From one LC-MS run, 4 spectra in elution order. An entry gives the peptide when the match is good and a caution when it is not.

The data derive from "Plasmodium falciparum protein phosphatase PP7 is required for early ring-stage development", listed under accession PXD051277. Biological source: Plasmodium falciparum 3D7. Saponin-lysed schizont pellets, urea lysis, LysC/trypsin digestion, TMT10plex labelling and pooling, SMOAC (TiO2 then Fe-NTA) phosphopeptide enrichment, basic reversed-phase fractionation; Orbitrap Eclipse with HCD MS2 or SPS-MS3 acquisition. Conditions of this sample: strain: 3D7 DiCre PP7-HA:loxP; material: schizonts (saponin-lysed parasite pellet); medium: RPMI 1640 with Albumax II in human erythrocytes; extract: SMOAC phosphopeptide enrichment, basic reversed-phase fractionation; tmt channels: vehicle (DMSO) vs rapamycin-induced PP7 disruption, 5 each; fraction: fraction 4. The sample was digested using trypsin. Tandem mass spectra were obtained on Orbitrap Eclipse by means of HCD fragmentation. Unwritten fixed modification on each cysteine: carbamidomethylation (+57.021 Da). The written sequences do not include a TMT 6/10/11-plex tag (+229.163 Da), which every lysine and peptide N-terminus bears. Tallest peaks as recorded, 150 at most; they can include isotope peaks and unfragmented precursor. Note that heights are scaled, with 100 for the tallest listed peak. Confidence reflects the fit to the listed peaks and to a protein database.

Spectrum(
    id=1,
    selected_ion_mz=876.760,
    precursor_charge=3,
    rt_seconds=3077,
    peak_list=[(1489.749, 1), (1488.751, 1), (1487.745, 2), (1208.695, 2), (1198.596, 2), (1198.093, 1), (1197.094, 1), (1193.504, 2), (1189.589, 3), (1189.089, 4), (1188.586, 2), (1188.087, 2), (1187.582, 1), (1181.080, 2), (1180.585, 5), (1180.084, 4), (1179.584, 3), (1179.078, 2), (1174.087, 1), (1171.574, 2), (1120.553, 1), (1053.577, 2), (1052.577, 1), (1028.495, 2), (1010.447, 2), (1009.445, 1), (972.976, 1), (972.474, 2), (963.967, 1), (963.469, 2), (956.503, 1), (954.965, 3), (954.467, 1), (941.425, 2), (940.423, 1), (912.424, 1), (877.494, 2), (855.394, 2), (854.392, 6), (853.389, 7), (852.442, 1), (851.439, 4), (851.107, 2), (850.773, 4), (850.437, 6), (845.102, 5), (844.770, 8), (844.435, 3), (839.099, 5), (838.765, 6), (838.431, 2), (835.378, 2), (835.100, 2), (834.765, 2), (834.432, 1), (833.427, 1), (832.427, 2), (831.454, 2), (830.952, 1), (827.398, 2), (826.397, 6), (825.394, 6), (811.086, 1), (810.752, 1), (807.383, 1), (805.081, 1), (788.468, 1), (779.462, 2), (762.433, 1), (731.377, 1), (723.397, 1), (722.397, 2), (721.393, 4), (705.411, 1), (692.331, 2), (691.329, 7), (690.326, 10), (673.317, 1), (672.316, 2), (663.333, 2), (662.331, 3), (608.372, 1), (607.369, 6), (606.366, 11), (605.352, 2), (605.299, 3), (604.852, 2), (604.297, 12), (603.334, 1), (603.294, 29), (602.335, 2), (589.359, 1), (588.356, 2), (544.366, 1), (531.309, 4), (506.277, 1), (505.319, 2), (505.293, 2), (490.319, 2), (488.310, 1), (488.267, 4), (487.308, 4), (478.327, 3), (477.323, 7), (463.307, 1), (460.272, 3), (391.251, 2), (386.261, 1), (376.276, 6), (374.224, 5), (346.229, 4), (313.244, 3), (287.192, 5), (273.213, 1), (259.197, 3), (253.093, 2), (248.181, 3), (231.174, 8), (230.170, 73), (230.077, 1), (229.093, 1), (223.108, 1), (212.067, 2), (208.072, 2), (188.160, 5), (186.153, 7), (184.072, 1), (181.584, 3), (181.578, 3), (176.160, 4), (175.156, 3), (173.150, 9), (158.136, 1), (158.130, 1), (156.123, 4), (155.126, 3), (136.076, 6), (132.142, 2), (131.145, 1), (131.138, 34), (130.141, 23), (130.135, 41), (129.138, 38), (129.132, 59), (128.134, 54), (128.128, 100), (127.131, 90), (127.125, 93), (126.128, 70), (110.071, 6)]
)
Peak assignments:
126.128  tag reporter
127.125  tag reporter
127.131  tag reporter
128.128  tag reporter
128.134  tag reporter
129.132  tag reporter
129.138  tag reporter
130.135  tag reporter
130.141  tag reporter
131.138  tag reporter
131.145  tag reporter
132.142  tag reporter M+1
136.076  imm(Y)
230.170  intact tag
231.174  intact tag M+1
259.197  a1
287.192  b1
346.229  a2
374.224  b2
460.272  a3
477.323  y2
478.327  y2 M+1
488.267  b3
588.356  y3-18
589.359  y3-18 M+1
602.335  int(KED)
603.294  b4
603.334  int(KED) M+1
604.297  b4 M+1
605.299  b4 M+2
606.366  y3
607.369  y3 M+1
608.372  y3 M+2
662.331  a5
663.333  a5 M+1
672.316  b5-18
673.317  b5-18 M+1
690.326  b5
691.329  b5 M+1
692.331  b5 M+2
721.393  y4
722.397  y4 M+1
723.397  y4 M+2
731.377  int(KEDE)
825.394  a6
826.397  a6 M+1
827.398  a6 M+2
832.427  y5-18
833.427  y5-18 M+1
834.432  y5-18 M+2
835.378  b6-18
850.437  y5
851.439  y5 M+1
852.442  y5 M+2
853.389  b6
854.392  b6 M+1
855.394  b6 M+2
912.424  a7
940.423  b7
941.425  b7 M+1
1009.445  b8-98
1010.447  b8-98 M+1
Peptide call: GSNDSYSS[+79.9663]NSIKEDEKT (0.55); GSNDSYSSNS[+79.9663]IKEDEKT (0.35); GSNDSYS[+79.9663]SNSIKEDEKT (0.05)
The doubt is over which residue is modified.

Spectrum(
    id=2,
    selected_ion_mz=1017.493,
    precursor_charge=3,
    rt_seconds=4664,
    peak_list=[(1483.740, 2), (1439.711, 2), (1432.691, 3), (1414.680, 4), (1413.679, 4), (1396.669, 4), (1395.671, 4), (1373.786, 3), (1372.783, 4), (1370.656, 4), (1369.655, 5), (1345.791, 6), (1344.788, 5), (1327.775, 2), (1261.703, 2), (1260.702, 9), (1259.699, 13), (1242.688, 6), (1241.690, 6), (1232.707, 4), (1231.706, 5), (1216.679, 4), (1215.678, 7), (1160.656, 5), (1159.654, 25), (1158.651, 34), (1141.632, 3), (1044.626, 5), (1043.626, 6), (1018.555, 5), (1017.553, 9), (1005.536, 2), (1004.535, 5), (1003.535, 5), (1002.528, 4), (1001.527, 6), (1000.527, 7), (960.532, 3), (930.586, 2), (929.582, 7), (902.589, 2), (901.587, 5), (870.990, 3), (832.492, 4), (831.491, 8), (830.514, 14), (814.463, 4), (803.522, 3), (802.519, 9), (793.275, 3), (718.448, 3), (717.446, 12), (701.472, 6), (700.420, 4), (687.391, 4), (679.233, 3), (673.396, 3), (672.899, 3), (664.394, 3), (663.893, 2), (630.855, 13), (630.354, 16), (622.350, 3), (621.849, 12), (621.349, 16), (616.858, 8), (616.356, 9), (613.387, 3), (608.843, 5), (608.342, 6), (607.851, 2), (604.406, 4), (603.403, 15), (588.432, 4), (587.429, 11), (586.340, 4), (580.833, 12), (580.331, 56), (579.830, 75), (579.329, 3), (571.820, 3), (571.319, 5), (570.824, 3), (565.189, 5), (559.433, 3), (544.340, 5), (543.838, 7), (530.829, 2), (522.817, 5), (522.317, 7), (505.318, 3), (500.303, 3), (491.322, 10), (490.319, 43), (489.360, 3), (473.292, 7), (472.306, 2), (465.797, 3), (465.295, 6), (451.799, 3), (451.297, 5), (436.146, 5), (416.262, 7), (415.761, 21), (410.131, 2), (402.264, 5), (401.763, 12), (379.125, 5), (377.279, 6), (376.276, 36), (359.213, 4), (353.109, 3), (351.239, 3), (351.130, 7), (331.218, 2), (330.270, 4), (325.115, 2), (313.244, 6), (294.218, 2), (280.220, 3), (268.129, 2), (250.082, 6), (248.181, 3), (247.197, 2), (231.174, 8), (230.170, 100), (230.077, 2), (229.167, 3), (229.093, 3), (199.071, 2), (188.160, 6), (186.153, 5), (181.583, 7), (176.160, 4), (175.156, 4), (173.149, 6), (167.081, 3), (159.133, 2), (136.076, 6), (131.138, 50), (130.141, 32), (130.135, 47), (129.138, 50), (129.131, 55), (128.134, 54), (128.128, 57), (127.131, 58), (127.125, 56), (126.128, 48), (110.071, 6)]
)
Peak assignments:
126.128  tag reporter
127.125  tag reporter
127.131  tag reporter
128.128  tag reporter
128.134  tag reporter
129.131  tag reporter
129.138  tag reporter
130.135  tag reporter
130.141  tag reporter
131.138  tag reporter
229.093  int(NN)
230.077  int(ND)
230.170  intact tag
231.174  intact tag M+1
294.218  b1^2
351.239  b2^2
376.276  y1
377.279  y1 M+1
415.761  b3^2
416.262  b3^2 M+1
465.295  b4^2
465.797  b4^2 M+1
472.306  y2-18
473.292  y2-17
490.319  y2
491.322  y2 M+1
522.317  b5^2
522.817  b5^2 M+1
559.433  a1
570.824  b6-18^2
571.319  b6-17^2
571.820  b6-17^2 M+1
579.830  b6^2
580.331  b6^2 M+1
580.833  b6^2 M+2
587.429  b1
588.432  b1 M+1
603.403  y3
604.406  y3 M+1
621.349  b7-18^2
621.849  b7-18^2 M+1
622.350  b7-18^2 M+2
630.354  b7^2
630.855  b7^2 M+1
700.420  y4-17
701.472  b2
717.446  y4
718.448  y4 M+1
802.519  a3
803.522  a3 M+1
814.463  y5-17
830.514  b3
831.491  y5
832.492  y5 M+1
901.587  a4
902.589  a4 M+1
929.582  b4
930.586  b4 M+1
960.532  y6
1000.527  y7-17
1001.527  y7-17 M+1
1002.528  y7-17 M+2
1003.535  y7-17 M+3
1043.626  b5
1044.626  b5 M+1
1141.632  b6-17
1158.651  b6
1159.654  b6 M+1
1160.656  b6 M+2
1231.706  a7
1232.707  a7 M+1
1241.690  b7-18
1242.688  b7-18 M+1
1259.699  b7
1260.702  b7 M+1
1261.703  b7 M+2
1344.788  a8
1345.791  a8 M+1
1372.783  b8
1373.786  b8 M+1
Peptide call: KNEVNDTIPS[+79.9663]TS[+79.9663]EGENNINK (0.35); KNEVNDTIPS[+79.9663]T[+79.9663]SEGENNINK (0.35); KNEVNDTIPST[+79.9663]S[+79.9663]EGENNINK (0.25)
The doubt is over which residue is modified.

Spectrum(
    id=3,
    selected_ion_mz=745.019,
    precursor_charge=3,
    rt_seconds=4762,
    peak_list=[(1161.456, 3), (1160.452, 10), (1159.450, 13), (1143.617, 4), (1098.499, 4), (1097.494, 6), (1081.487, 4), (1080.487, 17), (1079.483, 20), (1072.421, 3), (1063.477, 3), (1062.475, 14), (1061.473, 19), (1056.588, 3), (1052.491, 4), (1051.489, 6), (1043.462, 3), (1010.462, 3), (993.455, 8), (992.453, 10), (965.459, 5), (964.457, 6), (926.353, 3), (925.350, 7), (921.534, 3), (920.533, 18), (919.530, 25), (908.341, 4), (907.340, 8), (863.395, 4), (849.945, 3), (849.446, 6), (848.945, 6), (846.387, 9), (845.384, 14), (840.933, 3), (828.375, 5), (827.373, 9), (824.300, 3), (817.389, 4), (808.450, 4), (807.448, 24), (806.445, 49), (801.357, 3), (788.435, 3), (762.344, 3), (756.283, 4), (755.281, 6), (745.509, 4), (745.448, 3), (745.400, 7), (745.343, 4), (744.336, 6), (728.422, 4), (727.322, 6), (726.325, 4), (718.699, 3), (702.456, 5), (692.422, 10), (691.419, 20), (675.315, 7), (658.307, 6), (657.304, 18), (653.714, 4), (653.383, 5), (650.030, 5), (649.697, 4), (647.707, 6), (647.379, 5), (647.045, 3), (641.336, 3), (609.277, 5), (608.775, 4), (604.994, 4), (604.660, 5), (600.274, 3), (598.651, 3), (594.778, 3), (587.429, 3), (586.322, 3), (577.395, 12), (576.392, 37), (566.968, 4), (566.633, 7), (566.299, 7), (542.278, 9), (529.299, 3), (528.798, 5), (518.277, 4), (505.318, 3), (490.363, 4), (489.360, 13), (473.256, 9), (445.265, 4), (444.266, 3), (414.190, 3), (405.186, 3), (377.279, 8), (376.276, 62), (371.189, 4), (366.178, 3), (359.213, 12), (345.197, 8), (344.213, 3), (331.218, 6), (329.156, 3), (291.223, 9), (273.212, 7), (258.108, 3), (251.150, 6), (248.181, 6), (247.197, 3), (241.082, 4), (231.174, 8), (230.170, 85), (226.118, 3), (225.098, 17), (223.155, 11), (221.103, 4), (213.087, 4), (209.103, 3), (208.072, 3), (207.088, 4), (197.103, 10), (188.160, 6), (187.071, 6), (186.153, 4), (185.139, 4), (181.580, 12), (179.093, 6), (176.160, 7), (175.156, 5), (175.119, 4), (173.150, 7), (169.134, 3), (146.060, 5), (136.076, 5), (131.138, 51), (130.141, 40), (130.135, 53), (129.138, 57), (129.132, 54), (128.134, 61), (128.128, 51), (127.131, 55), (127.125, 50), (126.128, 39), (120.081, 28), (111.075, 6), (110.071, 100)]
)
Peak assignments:
110.071  imm(H)
111.075  imm(H) M+1
120.081  imm(F)
126.128  tag reporter
127.125  tag reporter
127.131  tag reporter
128.128  tag reporter
128.134  tag reporter
129.132  tag reporter
129.138  tag reporter
130.135  tag reporter
130.141  tag reporter
131.138  tag reporter
197.103  int(SH-28)
207.088  int(SH-18)
223.155  int(HI-28)
225.098  int(SH)
230.170  intact tag
231.174  intact tag M+1
251.150  int(HI)
331.218  a1
359.213  b1
366.178  int(HID)
376.276  y1
377.279  y1 M+1
445.265  a2
473.256  b2
489.360  y2
490.363  y2 M+1
528.798  y7^2
529.299  y7^2 M+1
542.278  b3-98
576.392  y3
577.395  y3 M+1
608.775  b9-98^2
609.277  b9-98^2 M+1
657.304  b4-98
658.307  b4-98 M+1
691.419  y4
692.422  y4 M+1
755.281  b4
756.283  b4 M+1
788.435  y5-18
806.445  y5
807.448  y5 M+1
808.450  y5 M+2
824.300  b5-18
845.384  b6-98
846.387  b6-98 M+1
919.530  y6
920.533  y6 M+1
921.534  y6 M+2
925.350  b6-18
926.353  b6-18 M+1
992.453  b7-98
993.455  b7-98 M+1
1056.588  y7
1072.421  b7-18
1079.483  b8-98
1080.487  b8-98 M+1
1081.487  b8-98 M+2
1143.617  y8
1159.450  b8-18
1160.452  b8-18 M+1
1161.456  b8-18 M+2
Peptide call: ENS[+79.9663]DSTFSHIDDSIK (0.90)
Order taken from the database: S3-D4, S5-F7

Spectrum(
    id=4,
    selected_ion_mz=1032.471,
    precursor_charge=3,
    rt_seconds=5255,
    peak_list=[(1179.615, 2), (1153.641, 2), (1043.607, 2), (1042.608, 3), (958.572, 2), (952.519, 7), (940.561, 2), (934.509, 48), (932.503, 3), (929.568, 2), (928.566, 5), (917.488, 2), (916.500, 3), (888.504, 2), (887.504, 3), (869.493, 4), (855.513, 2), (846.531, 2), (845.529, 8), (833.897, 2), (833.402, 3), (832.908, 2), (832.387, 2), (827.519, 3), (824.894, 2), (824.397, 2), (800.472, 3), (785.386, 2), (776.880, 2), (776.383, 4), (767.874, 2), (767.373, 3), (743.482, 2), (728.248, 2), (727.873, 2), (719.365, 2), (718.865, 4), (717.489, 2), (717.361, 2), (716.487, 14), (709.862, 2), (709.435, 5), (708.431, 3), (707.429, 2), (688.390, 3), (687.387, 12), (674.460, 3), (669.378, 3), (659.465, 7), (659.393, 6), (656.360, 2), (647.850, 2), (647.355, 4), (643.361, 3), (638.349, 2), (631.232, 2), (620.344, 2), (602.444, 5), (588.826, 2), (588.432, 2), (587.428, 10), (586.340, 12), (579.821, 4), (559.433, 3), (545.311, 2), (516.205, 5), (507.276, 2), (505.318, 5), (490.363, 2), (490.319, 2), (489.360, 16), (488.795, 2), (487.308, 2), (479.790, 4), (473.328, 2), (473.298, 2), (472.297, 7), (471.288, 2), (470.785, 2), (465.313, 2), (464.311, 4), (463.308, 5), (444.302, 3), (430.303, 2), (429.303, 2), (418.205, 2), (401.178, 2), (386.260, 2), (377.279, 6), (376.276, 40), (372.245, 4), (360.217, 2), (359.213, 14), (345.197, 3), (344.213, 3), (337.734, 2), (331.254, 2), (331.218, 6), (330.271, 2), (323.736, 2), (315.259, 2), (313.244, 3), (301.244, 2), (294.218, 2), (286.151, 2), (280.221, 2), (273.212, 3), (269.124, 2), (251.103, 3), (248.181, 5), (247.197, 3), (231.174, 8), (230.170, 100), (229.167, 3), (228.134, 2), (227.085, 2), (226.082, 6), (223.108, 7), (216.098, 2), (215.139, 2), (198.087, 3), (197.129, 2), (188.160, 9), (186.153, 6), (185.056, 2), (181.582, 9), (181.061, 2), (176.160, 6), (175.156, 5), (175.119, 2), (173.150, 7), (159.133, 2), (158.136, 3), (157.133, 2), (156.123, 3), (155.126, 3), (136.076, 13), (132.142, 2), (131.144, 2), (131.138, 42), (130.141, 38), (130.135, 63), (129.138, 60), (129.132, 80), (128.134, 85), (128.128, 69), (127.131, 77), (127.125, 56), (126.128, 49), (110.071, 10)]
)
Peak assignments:
126.128  tag reporter
127.125  tag reporter
127.131  tag reporter
128.128  tag reporter
128.134  tag reporter
129.132  tag reporter
129.138  tag reporter
130.135  tag reporter
130.141  tag reporter
131.138  tag reporter
131.144  tag reporter
132.142  tag reporter M+1
136.076  imm(Y)
228.134  int(GGL)
230.170  intact tag
231.174  intact tag M+1
294.218  b1^2
337.734  b2^2
372.245  b3-98^2
376.276  y1
377.279  y1 M+1
479.790  b5-98^2
489.360  y2
490.363  y2 M+1
559.433  a1
587.428  b1
588.432  b1 M+1
602.444  y3
659.465  y4
674.460  b2
716.487  y5
717.489  y5 M+1
743.482  b3-98
827.519  y6-18
845.529  y6
846.531  y6 M+1
958.572  b5-98
Peptide call: KSS[+79.9663]TNM[+15.9949]S[+79.9663]YDDNQNMEGGLLK (0.50); KSS[+79.9663]TNM[+15.9949]SY[+79.9663]DDNQNMEGGLLK (0.35); KSST[+79.9663]NM[+15.9949]S[+79.9663]YDDNQNMEGGLLK (0.05)
The doubt is over which residue is modified.